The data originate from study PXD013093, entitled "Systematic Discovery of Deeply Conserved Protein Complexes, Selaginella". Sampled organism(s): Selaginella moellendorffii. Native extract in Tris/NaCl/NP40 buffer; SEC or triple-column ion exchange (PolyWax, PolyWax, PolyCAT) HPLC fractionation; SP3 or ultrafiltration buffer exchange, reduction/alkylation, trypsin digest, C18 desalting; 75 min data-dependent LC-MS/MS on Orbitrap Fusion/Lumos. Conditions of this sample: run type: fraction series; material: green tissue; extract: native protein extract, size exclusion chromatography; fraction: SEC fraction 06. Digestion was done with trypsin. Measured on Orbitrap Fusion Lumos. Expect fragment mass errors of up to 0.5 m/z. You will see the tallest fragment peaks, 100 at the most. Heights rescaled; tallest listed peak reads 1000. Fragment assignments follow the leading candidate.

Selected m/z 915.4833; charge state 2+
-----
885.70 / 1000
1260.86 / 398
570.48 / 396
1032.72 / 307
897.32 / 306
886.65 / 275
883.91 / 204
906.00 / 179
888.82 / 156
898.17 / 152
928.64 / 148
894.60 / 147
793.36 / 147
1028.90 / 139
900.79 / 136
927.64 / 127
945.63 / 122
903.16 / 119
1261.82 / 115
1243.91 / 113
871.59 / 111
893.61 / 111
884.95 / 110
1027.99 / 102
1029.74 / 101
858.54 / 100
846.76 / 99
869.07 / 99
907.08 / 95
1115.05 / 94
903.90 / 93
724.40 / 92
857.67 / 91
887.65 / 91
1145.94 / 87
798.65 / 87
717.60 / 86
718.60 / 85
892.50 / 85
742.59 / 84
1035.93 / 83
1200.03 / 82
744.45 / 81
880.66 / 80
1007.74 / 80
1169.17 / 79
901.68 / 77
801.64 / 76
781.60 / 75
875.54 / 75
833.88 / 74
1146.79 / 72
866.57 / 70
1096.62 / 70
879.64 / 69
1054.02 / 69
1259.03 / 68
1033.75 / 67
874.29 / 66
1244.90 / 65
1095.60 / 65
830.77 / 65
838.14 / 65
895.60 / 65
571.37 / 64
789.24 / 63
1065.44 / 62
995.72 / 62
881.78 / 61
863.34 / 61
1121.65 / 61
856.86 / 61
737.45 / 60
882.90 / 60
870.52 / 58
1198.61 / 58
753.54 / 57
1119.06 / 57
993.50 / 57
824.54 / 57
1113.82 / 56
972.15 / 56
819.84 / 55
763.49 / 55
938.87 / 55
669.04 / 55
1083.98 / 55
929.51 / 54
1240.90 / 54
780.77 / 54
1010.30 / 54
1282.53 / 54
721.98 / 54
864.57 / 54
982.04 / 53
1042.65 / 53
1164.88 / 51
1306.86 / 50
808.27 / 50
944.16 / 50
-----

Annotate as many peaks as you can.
{"570.48": "y5", "717.60": "y6", "885.70": "y8", "1032.72": "y9", "798.65": "b7", "945.63": "b8", "1042.65": "b9", "1113.82": "b10", "1260.86": "b11", "781.60": "b7-NH3", "927.64": "b8-H2O", "928.64": "b8-NH3", "571.37": "y5 isotope", "886.65": "y8 isotope", "929.51": "b8-NH3 isotope", "1033.75": "y9 isotope", "1261.82": "b11 isotope"}

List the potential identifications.
- TNLNELLM[Oxidation]PAFPGQLR, probability 99%

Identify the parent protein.
Glycosyltransferase in CAZY family GT24 (GT24A1, D8T892), residues 483 to 498.

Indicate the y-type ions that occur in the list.
y5, y6, y8 and y9.